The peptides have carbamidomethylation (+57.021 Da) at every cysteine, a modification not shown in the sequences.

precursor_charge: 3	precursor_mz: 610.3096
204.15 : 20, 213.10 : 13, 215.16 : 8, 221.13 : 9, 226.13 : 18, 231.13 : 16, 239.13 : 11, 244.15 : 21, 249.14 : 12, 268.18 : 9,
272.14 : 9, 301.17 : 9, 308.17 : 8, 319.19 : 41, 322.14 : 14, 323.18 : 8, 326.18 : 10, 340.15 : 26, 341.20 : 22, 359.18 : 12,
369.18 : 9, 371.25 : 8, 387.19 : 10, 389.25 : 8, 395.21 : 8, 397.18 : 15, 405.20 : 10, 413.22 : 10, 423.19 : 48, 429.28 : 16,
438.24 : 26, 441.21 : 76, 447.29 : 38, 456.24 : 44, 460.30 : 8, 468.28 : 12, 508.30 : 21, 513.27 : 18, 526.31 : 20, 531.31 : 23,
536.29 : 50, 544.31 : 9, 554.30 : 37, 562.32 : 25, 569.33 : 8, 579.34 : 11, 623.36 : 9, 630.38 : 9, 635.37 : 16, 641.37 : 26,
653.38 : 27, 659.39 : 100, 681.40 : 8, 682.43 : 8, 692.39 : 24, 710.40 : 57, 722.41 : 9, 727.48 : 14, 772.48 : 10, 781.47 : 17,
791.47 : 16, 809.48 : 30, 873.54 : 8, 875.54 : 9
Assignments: [(204.15, "y2"), (319.19, "y3"), (447.29, "y4"), (562.32, "y5"), (659.39, "y6"), (772.48, "y7"), (873.54, "y8"), (340.15, "b3"), (441.21, "b4"), (221.13, "b4^2"), (554.30, "b5"), (653.38, "b6"), (710.40, "b7"), (809.48, "b8"), (405.20, "b8^2"), (301.17, "y3-18"), (429.28, "y4-18"), (544.31, "y5-18"), (641.37, "y6-18"), (322.14, "b3-18"), (423.19, "b4-18"), (536.29, "b5-18"), (635.37, "b6-18"), (791.47, "b8-18"), (413.22, "a4"), (526.31, "a5"), (682.43, "a7")]
Likeliest peptide: DSHTIVGVFTIPDKDGK
Estimated confidence: confident
Elemental formula: C81H129N21O27 | Precursor mass error: -16.2 ppm | Intensity explained: 60% | Bonds covered: 13 of 16 | Observed mass: 1827.907 Da | Residues whose order the peaks leave open: D1-H3, G16-K17

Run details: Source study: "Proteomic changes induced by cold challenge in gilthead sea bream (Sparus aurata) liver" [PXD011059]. Species sampled: Sparus aurata. Sample details: material: liver (pool of three fish); time: t0 (start, 18 °C); medium: experimental feed formulation; setting: recirculating aquaculture system tanks; extract: urea/thiourea/CHAPS protein extract, filter-aided tryptic digest. Protease for the digest: trypsin. MS instrument: Q-Tof Ultima. Fragments were measured at unit resolution, so match them within 0.5 m/z.